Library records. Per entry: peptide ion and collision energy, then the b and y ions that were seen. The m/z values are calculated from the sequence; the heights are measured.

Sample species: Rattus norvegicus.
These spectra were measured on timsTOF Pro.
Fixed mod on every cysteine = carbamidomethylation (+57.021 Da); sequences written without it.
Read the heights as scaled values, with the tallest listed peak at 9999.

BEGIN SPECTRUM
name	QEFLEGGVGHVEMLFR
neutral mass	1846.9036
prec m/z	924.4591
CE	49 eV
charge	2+
[322.1874] 5615 <y2+>
[405.1768] 8246 <b3+>
[435.2714] 3859 <y3+>
[518.2609] 4299 <b4+>
[566.3119] 6142 <y4+>
[647.3035] 5527 <b5+>
[794.4229] 9999 <y6+>
[860.4149] 3071 <b8+>
[988.5033] 4824 <y8+>
[1054.4952] 7895 <b10+>
[1087.5717] 3508 <y9+>
[1144.5931] 6054 <y10+>
[1153.5636] 2106 <b11+>
[1201.6146] 789 <y11+>
[1330.6572] 3684 <y12+>
[1443.7413] 1930 <y13+>
END SPECTRUM

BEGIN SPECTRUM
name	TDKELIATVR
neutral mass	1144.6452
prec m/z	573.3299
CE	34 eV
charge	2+
[274.1874] 1013 <y2+>
[345.1768] 1177 <b3+>
[375.2350] 834 <y3+>
[446.2722] 3322 <y4+>
[474.2195] 4143 <b4+>
[559.3562] 7885 <y5+>
[587.3035] 3979 <b5+>
[672.4403] 9999 <y6+>
[700.3876] 1579 <b6+>
[771.4247] 1133 <b7+>
[801.4829] 9418 <y7+>
[872.4724] 164 <b8+>
[929.5778] 850 <y8+>
[1044.6047] 1952 <y9+>
END SPECTRUM

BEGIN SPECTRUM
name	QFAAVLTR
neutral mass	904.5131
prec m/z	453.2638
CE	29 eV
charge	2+
[276.1666] 3203 <y2+>
[347.1714] 1438 <b3+>
[389.2507] 3889 <y3+>
[488.3191] 3593 <y4+>
[559.3562] 5390 <y5+>
[630.3610] 1144 <b6+>
[630.3933] 9999 <y6+>
[731.4086] 1960 <b7+>
[777.4617] 1013 <y7+>
END SPECTRUM

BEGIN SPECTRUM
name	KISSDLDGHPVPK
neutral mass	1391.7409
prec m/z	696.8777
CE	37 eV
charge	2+
[242.1863] 2481 <b2+>
[244.1656] 9999 <y2+>
[329.2183] 3759 <b3+>
[343.2340] 1797 <y3+>
[440.2867] 3830 <y4+>
[531.2773] 3144 <b5+>
[577.3456] 1418 <y5+>
[634.3671] 4301 <y6+>
[644.3614] 2907 <b6+>
[749.3940] 4043 <y7+>
[759.3883] 4492 <b7+>
[816.4098] 3711 <b8+>
[862.4781] 1772 <y8+>
[953.4687] 5273 <b9+>
[977.5051] 1040 <y9+>
[1050.5215] 2221 <b10+>
[1064.5371] 260 <y10+>
[1149.5898] 5956 <b11+>
[1151.5691] 5175 <y11+>
[1264.6532] 2317 <y12+>
END SPECTRUM

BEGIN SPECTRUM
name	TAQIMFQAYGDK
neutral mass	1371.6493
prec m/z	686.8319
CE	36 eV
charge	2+
[301.1506] 5624 <b3+>
[319.1612] 8036 <y3+>
[414.2347] 9462 <b4+>
[482.2245] 1964 <y4+>
[545.2752] 4465 <b5+>
[553.2617] 9999 <y5+>
[681.3203] 1875 <y6+>
[828.3887] 4284 <y7+>
[891.4393] 6874 <b8+>
[959.4291] 9818 <y8+>
[1072.5132] 6161 <y9+>
[1200.5718] 3034 <y10+>
END SPECTRUM

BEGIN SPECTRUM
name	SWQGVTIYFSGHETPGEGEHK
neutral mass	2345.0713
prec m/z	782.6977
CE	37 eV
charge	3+
[402.1772] 2500 <b3+>
[470.2358] 2325 <y4+>
[753.3526] 1628 <y7+>
[844.3892] 2267 <y15++>
[845.8967] 9999 <b15++>
[854.4003] 2907 <y8+>
[894.9130] 3662 <y16++>
[935.4622] 1163 <b8+>
[972.9579] 3896 <y18++>
[1036.9873] 5058 <y19++>
[1120.5018] 1919 <y10+>
END SPECTRUM

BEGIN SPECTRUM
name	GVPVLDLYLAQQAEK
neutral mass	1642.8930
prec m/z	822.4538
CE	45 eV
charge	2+
[581.3293] 9828 <b6+>
[674.3468] 6035 <y6+>
[694.4134] 8276 <b7+>
[787.4308] 4826 <y7+>
[857.4767] 9828 <b8+>
[950.4942] 9999 <y8+>
[1063.5782] 3794 <y9+>
END SPECTRUM

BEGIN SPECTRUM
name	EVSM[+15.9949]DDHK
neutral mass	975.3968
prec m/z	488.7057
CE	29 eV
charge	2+
[229.1183] 2654 <b2+>
[284.1717] 2861 <y2+>
[399.1987] 2861 <y3+>
[463.1857] 2272 <b4+>
[514.2256] 4689 <y4+>
[661.2610] 2595 <y5+>
[748.2930] 9999 <y6+>
[830.2985] 1003 <b7+>
[847.3615] 2389 <y7+>
END SPECTRUM

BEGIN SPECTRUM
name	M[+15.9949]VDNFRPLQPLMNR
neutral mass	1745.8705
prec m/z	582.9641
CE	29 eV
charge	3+
[623.2494] 3630 <b5+>
[630.3392] 3012 <y5+>
[693.3771] 7875 <y11++>
[750.8906] 9999 <y12++>
[876.4033] 4245 <b7+>
[968.5346] 2397 <y8+>
[1117.5459] 685 <b9+>
END SPECTRUM

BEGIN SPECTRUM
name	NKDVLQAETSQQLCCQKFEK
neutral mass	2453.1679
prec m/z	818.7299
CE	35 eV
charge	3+
[243.1452] 5000 <b2+>
[358.1721] 2536 <b3+>
[423.2238] 4348 <y3+>
[457.2405] 5219 <b4+>
[551.3188] 3261 <y4+>
[556.7650] 3984 <y8++>
[570.3246] 3767 <b5+>
[698.3832] 4782 <b6+>
[728.3396] 2174 <y11++>
[769.4203] 2610 <b7+>
[878.9033] 3261 <y14++>
[898.4629] 4492 <b8+>
[942.9326] 3623 <y15++>
[999.4387] 3188 <y7+>
[999.4746] 4130 <y16++>
[1049.0088] 4274 <y17++>
[1106.5223] 9999 <y18++>
[1112.5227] 1739 <y8+>
[1154.5385] 3913 <b19++>
[1368.6399] 4057 <y10+>
END SPECTRUM

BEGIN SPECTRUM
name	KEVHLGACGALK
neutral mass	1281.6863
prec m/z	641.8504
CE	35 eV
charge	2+
[258.1448] 470 <b2+>
[260.1969] 2863 <y2+>
[331.2340] 5639 <y3+>
[357.2133] 2949 <b3+>
[388.2554] 3205 <y4+>
[494.2722] 4060 <b4+>
[548.2861] 2392 <y5+>
[607.3562] 2949 <b5+>
[619.3232] 854 <y6+>
[664.3777] 1025 <b6+>
[676.3447] 9999 <y7+>
[735.4148] 4187 <b7+>
[789.4287] 4699 <y8+>
[895.4454] 2136 <b8+>
[926.4877] 5600 <y9+>
[952.4669] 1709 <b9+>
[1023.5040] 2863 <b10+>
[1025.5560] 2863 <y10+>
[1136.5881] 2778 <b11+>
[1154.5986] 2990 <y11+>
END SPECTRUM